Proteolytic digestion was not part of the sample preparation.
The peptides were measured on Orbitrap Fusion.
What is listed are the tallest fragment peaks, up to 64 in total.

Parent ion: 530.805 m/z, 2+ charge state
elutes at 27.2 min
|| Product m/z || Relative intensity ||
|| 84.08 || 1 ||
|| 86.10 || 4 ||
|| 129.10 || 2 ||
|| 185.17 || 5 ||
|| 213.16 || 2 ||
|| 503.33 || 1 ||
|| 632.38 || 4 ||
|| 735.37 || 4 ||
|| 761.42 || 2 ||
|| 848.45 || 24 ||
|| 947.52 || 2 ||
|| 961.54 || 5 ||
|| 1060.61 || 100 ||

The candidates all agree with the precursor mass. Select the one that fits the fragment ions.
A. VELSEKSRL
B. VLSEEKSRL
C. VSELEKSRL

It is B, VLSEEKSRL. Matched fragment ions of the b and y series: 3 for A, 6 for B and 3 for C.

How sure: secure
Peak identities:
503.33 y4
632.38 y5
761.42 y6
848.45 y7
961.54 y8
213.16 b2
185.17 a2
1060.61 precursor
84.08 K-NH3 immonium
86.10 L/I immonium